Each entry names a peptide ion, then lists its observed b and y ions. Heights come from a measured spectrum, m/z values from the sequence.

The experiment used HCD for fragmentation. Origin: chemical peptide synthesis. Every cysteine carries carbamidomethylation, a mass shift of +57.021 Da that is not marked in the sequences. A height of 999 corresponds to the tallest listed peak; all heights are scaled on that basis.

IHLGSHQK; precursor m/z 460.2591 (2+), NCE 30
147.113  140 [y(1)]
251.150  839 [b(2)]
275.171  70 [y(2)]
364.234  180 [b(3)]
387.206  40 [b(7)^2+]
403.717  999 [y(7)^2+]
412.230  110 [y(3)]
499.262  50 [y(4)]
556.284  400 [y(5)]
645.347  70 [b(6)]
669.368  999 [y(6)]
806.427  90 [y(7)]

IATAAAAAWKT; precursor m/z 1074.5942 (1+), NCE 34
185.128  340 [b(2)]
248.160  619 [y(2)]
286.176  310 [b(3)]
357.213  290 [b(4)]
428.250  709 [b(5)]
434.240  270 [y(3)]
499.287  969 [b(6)]
505.277  320 [y(4)]
570.325  999 [b(7)]
576.314  360 [y(5)]
641.362  400 [b(8)]
647.351  210 [y(6)]
718.388  140 [y(7)]
890.473  120 [y(9)]

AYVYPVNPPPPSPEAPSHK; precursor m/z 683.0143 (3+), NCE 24
235.108  769 [b(2)]
334.176  729 [b(3)]
383.198  200 [y(7)^2+]
468.257  70 [y(4)]
475.241  30 [y(9)^2+]
497.239  130 [b(4)]
523.767  130 [y(10)^2+]
539.294  40 [y(5)]
572.293  230 [y(11)^2+]
594.292  20 [b(5)]
620.820  999 [y(12)^2+]
668.336  30 [y(6)]
677.841  190 [y(13)^2+]
693.361  30 [b(6)]
727.375  20 [y(14)^2+]
765.389  160 [y(7)]
775.902  929 [y(15)^2+]
807.404  180 [b(7)]
852.421  40 [y(8)]
857.433  599 [y(16)^2+]
904.456  30 [b(8)]
906.968  190 [y(17)^2+]
949.474  140 [y(9)]
1001.509  10 [b(9)]
1046.526  140 [y(10)]
1143.579  100 [y(11)]
1240.632  140 [y(12)]
1282.647  10 [b(12)]
1354.675  20 [y(13)]

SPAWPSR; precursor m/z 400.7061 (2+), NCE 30
175.119  150 [y(1)]
185.092  390 [b(2)]
256.129  310 [b(3)]
262.151  30 [y(2)]
273.145  30 [y(4)^2+]
357.190  350 [y(6)^2+]
359.204  999 [y(3)]
442.208  30 [b(4)]
545.283  719 [y(4)]
616.320  989 [y(5)]
626.293  20 [b(6)]
713.373  70 [y(6)]

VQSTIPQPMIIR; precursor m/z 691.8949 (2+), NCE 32
175.119  40 [y(1)]
228.134  230 [b(2)]
288.203  20 [y(2)]
315.166  40 [b(3)]
416.214  20 [b(4)]
427.749  30 [y(7)^2+]
529.298  10 [b(5)]
629.380  80 [y(5)]
757.439  20 [y(6)]
854.492  999 [y(7)]
967.576  70 [y(8)]
1068.623  70 [y(9)]
1155.655  310 [y(10)]

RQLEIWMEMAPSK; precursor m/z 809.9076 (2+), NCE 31
147.113  363 [y(1)]
234.145  182 [y(2)]
331.198  999 [y(3)]
402.235  182 [y(4)]
543.774  182 [b(8)^2+]
640.378  91 [b(5)]
826.457  182 [b(6)]
957.497  91 [b(7)]
1086.540  454 [b(8)]
1217.581  272 [b(9)]
1288.618  636 [b(10)]

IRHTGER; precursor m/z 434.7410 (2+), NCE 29
175.119  999 [y(1)]
270.192  200 [b(2)]
300.148  300 [y(5)^2+]
347.685  130 [b(6)^2+]
361.183  60 [y(3)]
378.199  190 [y(6)^2+]
462.231  200 [y(4)]
508.299  40 [b(4)]
599.290  919 [y(5)]
694.363  589 [b(6)]

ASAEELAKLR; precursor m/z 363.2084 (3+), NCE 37
159.076  509 [b(2)]
175.119  549 [y(1)]
208.653  20 [y(3)^2+]
244.171  60 [y(4)^2+]
288.203  300 [y(2)]
300.713  90 [y(5)^2+]
365.235  20 [y(6)^2+]
416.298  380 [y(3)]
429.756  30 [y(7)^2+]
465.274  20 [y(8)^2+]
487.335  999 [y(4)]
600.419  719 [y(5)]
729.462  549 [y(6)]
858.504  240 [y(7)]
929.541  20 [y(8)]

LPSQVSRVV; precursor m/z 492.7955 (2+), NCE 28
211.144  80 [b(2)]
298.176  20 [b(3)]
344.211  10 [y(6)^2+]
373.256  10 [y(3)]
384.722  30 [b(7)^2+]
387.727  20 [y(7)^2+]
426.235  30 [b(4)]
434.256  40 [b(8)^2+]
436.253  999 [y(8)^2+]
460.288  150 [y(4)]
525.303  20 [b(5)]
559.356  180 [y(5)]
687.415  130 [y(6)]
774.447  430 [y(7)]
871.500  150 [y(8)]

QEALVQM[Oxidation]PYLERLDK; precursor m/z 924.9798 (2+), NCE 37
147.113  255 [y(1)]
258.108  560 [b(2)]
329.146  734 [b(3)]
442.230  224 [b(4)]
531.325  92 [y(4)]
541.298  61 [b(5)]
660.367  71 [y(5)]
773.452  71 [y(6)]
1033.568  999 [y(8)]
1180.603  82 [y(9)]
1308.662  112 [y(10)]

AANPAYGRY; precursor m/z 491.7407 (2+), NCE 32
143.081  170 [b(2)]
257.124  100 [b(3)]
338.182  10 [y(2)]
354.177  10 [b(4)]
363.682  400 [y(6)^2+]
395.204  170 [y(3)]
420.704  20 [y(7)^2+]
558.267  280 [y(4)]
629.304  250 [y(5)]
726.357  999 [y(6)]
840.400  130 [y(7)]

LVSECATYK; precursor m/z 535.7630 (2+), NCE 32
147.113  30 [y(1)]
213.160  200 [b(2)]
300.192  10 [b(3)]
310.176  50 [y(2)]
411.224  70 [y(3)]
482.261  40 [y(4)]
642.292  110 [y(5)]
771.334  60 [y(6)]
858.366  999 [y(7)]
957.435  120 [y(8)]